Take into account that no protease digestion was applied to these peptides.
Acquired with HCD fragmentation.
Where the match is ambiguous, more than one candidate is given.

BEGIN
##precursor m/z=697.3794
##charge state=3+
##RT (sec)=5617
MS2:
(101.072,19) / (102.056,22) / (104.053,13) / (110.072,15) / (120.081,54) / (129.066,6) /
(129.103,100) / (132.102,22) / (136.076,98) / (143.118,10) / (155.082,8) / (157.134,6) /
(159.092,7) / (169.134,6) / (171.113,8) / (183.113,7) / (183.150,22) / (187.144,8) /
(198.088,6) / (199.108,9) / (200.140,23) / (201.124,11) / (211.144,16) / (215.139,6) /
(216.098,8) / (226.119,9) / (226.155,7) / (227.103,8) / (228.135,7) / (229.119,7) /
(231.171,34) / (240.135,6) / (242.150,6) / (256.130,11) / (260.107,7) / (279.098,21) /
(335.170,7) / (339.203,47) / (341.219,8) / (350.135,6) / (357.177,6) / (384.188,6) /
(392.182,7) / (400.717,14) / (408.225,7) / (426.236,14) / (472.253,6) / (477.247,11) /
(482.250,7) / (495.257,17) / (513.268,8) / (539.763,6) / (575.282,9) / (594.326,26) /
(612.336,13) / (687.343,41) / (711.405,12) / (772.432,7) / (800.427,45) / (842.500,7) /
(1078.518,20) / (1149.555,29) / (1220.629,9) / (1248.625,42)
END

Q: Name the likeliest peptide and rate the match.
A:
* [Acetyl]-ARTTSQLYDAVPIQSSVVL: firm, 99%

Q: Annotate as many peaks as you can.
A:
ion	m/z
Imm-Q	101.07
y(1)	132.10
Imm-Y	136.08
y(2)	231.17
b(6)-H2O 2+	335.17
int(PIQ)	339.20
int(YDA)	350.14
int(LYD)	392.18
b(7) 2+	400.72
int(PIQS)	426.24
b(4)	472.25
b(8) 2+	482.25
int(PIQSS)	513.27
b(9) 2+	539.76
b(10) 2+	575.28
int(PIQSSV)	612.34
b(6)	687.34
a(7)	772.43
b(7)	800.43
y(8)	842.50
b(9)	1078.52
b(10)	1149.56
a(11)	1220.63
b(11)	1248.63

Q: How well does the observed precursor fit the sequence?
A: Calculated m/z 697.3758 implies an error of +5.2 ppm.

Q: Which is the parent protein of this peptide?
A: 3-phosphoinositide-dependent protein kinase 1 (Pdpk1, Q9Z2A0), residues 2 to 20.

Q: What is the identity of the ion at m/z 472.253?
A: m/z 472.253 represents b(4), namely the first 4 residues (ARTT), charge 1+.

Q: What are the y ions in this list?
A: y1, y2 and y8.